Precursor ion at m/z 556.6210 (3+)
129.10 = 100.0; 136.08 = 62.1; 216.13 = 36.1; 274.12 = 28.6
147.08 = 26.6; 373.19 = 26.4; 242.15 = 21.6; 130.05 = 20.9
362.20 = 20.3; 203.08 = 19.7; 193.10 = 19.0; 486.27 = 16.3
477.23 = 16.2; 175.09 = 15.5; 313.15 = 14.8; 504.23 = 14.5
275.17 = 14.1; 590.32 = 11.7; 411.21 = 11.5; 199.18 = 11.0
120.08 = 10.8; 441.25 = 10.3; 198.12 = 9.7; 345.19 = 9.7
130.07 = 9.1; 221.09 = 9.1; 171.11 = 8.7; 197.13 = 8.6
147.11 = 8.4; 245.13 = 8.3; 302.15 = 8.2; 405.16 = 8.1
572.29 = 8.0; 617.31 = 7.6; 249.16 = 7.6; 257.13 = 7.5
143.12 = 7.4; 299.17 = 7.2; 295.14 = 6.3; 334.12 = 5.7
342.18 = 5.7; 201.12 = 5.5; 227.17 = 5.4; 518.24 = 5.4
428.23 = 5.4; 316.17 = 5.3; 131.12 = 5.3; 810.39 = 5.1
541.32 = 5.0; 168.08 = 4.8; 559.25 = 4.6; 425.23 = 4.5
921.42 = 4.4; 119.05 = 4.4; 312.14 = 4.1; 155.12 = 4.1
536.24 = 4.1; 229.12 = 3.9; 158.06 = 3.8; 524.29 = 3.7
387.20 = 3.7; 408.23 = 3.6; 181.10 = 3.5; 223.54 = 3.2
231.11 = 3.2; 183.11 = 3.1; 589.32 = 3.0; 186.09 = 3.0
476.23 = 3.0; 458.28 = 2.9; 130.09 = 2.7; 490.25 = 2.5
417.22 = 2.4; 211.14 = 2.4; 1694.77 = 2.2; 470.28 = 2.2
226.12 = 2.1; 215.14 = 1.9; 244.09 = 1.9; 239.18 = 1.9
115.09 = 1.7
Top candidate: MAAVMILQGYLDSKQ - 99%
Calculated mass: 1666.8422 Da | Explained intensity: 43% | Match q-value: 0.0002 | Measured neutral mass: 1666.841 Da | Residues whose order the peaks leave open: M1-A2, L7-Q8, G9-Y10
Annotation: 130.05 is y1-17 | 136.08 is immonium Y | 147.08 is y1 | 175.09 is a2 | 203.08 is b2 | 242.15 is internal AAV | 274.12 is b3 | 275.17 is y2 | 302.15 is internal AVM | 345.19 is a4 | 362.20 is y3 | 373.19 is b4 | 476.23 is a5 | 477.23 is y4 | 486.27 is internal MILQ | 504.23 is b5 | 589.32 is a6 | 590.32 is y5 | 617.31 is b6 | 810.39 is y7

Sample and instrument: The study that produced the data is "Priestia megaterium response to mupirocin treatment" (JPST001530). The sample was sourced from Priestia megaterium NBRC 15308 = ATCC 14581. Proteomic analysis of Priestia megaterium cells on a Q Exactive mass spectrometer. Sample conditions: strain: NBRC 15308 (ATCC 14581). enzyme=trypsin. The spectra were recorded on Q Exactive.